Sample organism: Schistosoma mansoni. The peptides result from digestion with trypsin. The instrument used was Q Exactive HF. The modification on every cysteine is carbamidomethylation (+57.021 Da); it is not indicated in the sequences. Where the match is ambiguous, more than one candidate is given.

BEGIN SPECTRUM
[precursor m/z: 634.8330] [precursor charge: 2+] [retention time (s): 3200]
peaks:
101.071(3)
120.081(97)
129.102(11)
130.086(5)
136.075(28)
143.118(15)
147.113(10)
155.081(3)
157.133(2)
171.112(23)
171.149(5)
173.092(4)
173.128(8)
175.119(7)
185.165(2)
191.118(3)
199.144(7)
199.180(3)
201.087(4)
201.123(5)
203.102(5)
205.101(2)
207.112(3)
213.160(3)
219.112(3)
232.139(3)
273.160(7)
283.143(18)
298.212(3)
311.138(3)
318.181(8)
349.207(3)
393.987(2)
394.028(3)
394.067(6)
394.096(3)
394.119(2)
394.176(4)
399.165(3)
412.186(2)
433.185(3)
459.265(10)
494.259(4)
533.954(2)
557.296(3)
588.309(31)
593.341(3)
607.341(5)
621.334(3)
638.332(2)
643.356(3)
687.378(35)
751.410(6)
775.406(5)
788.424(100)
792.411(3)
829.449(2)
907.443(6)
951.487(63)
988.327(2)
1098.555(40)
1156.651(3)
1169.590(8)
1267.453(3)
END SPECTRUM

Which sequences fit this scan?
VAFYTVENIGR
Assignment confidence: very strong, 99%

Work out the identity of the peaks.
175.119	y1
232.139	y2
459.265	y4
588.309	y5
687.378	y6
788.424	y7
951.487	y8
1098.555	y9
1169.590	y10
171.112	b2
318.181	b3
143.118	a2
173.128	TV-CO internal
191.118	AF-CO internal
201.123	TV internal
219.112	AF internal
283.143	FY-CO internal
311.138	FY internal
394.176	FYT-H2O internal
412.186	FYT internal
120.081	imm(F)
136.075	imm(Y)

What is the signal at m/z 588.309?
For m/z 588.309, the assignment is y5: the last 5 residues (ENIGR), charge 1+.

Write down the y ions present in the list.
y1, y2, y4, y5, y6, y7, y8, y9 and y10.

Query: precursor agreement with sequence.
The theoretical m/z is 634.8353, which gives an error of -3.7 ppm.